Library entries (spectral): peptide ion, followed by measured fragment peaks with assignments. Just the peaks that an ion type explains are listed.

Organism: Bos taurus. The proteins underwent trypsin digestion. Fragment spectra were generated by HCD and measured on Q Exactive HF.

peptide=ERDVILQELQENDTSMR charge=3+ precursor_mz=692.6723
175.119	33 y(1)
240.098	8 internal QE-H2O
242.150	39 internal LQ
258.108	33 internal QE
306.158	10 y(2)
353.183	10 internal LQE-H2O
371.192	19 internal LQE
393.193	19 y(3)
401.176	7 b(3)
492.264	9 b(8)++
494.240	40 y(4)
500.245	15 b(4)
585.339	17 a(5)
595.323	8 b(5)-H2O
609.263	27 y(5)
613.330	100 b(5)
723.307	53 y(6)
726.412	82 b(6)
834.335	12 y(7)-H2O
852.352	90 y(7)
854.478	39 b(7)
955.515	19 a(8)
962.397	15 y(8)-H2O
963.388	40 y(8)-NH3
966.487	8 b(8)-NH3
980.411	86 y(8)
983.515	97 b(8)
1093.491	22 y(9)
1096.601	33 b(9)
1222.527	16 y(10)
Confidence: confident, 99%

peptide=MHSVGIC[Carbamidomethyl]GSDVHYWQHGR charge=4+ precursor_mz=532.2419
159.092	38 immonium W
175.119	44 y(1)
269.107	56 b(2)
359.157	19 internal GSDV
369.199	23 y(3)
497.261	35 y(4)
512.230	100 b(5)
625.314	33 b(6)
671.310	37 y(11)++
683.335	51 y(5)
846.399	63 y(6)
983.461	24 y(7)
Confidence: confident, 99%